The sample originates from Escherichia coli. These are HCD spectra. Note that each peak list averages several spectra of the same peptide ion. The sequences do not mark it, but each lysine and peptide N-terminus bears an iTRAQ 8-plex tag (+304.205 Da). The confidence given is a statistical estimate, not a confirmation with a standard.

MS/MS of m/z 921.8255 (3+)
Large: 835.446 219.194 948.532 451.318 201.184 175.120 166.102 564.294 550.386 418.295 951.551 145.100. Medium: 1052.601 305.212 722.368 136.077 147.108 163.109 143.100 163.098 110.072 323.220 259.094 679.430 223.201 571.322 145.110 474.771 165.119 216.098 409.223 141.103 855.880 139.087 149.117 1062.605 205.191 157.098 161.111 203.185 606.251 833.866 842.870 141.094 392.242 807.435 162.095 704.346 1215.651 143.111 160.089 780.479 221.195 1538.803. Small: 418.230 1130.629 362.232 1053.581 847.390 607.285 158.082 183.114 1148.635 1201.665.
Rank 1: SGN(deam)GTLILSATNNYTGNTEVK
Certainty: 0.99
Modified residues: deamidation on N3
Molecular formula: C104[13C]14H195N31[15N]2O42
Calculated monoisotopic mass: 2762.4548 Da
Backbone bonds with an ion: 13 of 20
Order taken from the database: G2-N3, G4-T5, L8-S9, A10-N13, G16-N17
Peaks accounted for: 451.318: y1, 550.386: y2, 679.430: y3, 780.479: y4, 951.551: y6, 1052.601: y7, 1215.651: y8, 392.242: b1, 564.294: b3, 722.368: b5, 835.446: b6, 948.532: b7, 1148.635: b9, 704.346: b5-H2O, 1130.629: b9-H2O, 1201.665: b10-H2O, 136.077: imm. Y, 305.212: intact tag